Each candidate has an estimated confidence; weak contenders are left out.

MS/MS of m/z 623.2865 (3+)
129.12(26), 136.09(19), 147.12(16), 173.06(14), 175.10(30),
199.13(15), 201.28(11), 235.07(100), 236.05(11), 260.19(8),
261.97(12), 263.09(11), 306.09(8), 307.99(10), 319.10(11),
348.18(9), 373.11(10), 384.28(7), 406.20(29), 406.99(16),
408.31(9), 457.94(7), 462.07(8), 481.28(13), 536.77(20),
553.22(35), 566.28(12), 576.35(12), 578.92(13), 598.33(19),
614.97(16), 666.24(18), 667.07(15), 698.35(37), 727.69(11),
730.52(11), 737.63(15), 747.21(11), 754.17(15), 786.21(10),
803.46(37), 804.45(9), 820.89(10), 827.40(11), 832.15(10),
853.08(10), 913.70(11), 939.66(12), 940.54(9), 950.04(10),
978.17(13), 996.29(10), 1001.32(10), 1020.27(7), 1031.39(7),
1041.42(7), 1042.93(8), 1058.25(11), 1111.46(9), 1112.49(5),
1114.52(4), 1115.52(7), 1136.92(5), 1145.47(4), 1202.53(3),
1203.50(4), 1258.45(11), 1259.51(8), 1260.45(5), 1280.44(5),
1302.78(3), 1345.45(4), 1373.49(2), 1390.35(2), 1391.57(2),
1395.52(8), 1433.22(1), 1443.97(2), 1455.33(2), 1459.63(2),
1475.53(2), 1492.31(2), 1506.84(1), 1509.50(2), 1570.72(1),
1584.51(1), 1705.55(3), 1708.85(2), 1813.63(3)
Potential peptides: {"DFPLHFDENSLFSGDK": 0.99}
Theoretical neutral mass: 1866.8424 Da | Observed mass: 1866.838 Da | Residues the ladder does not order: D1-F2, P3-L4
Assigned peaks: 129.12: y1-H2O; 147.12: y1; 235.07: a2; 261.97: y2; 306.09: b5(2+); 319.10: y3; 406.20: y4; 553.22: y5; 666.24: y6; 698.35: y12(2+); 803.46: y14(2+); 996.29: y9; 1001.32: b8; 1111.46: y10; 1112.49: y10+i; 1115.52: b9; 1202.53: b10; 1258.45: y11; 1259.51: y11+i; 1395.52: y12

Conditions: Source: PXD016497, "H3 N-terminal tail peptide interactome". The sample under study is from Xenopus laevis. The study asks why the histone variant H3.3, and in particular its serine 31, is required for Xenopus gastrulation. Biotinylated H3.3 N-terminal tail peptides (wild type, S31A, phospho-mimic S31D) were used as baits in pull-downs from interphase or mitotic Xenopus egg extracts to identify proteins attracted or repelled by the S31 change. Recorded for this sample: material: egg extract; extract: biotinylated H3.3 N-terminal tail peptide pull-down, streptavidin beads. The digestion used trypsin. These are HCD spectra acquired on Orbitrap Fusion. Fragment masses are of low resolution, good to about 0.5 m/z.